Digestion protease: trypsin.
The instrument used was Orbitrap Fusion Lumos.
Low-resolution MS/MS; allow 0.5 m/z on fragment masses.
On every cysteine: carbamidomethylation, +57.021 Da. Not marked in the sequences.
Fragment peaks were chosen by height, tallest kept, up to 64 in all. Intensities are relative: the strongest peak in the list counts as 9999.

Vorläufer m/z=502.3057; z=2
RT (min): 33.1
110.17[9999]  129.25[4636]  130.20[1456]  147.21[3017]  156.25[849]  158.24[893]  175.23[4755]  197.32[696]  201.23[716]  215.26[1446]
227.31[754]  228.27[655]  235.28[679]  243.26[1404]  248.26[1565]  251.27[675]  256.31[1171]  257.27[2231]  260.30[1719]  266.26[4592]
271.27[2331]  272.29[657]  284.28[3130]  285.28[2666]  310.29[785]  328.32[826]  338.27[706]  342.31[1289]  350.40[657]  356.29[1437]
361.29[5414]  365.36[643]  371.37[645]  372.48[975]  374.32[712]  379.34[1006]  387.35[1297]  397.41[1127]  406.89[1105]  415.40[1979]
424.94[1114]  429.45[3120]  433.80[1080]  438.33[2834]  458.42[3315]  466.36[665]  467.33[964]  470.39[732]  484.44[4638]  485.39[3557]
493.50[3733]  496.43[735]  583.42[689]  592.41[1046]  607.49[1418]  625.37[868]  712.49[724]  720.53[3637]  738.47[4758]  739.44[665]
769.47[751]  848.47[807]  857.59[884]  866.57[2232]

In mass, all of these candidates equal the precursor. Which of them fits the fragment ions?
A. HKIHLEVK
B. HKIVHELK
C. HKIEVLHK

HKIEVLHK, labeled C. Per candidate, the matched b and y ions number 9 for A, 11 for B and 15 for C.

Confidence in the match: firm, 99%
Peak identities: 129.25: y1-H2O+, 147.21: y1+, 248.26: b2-H2O+, 266.26: b2+, 284.28: y2+, 361.29: b3-H2O+, 379.34: b3+, 397.41: y3+, 429.45: b7++, 433.80: y7++, 493.50: parent-H2O++, 496.43: y4+, 607.49: b5+, 625.37: y5+, 720.53: b6+, 738.47: y6+, 739.44: y6+ iso1, 857.59: b7+, 866.57: y7+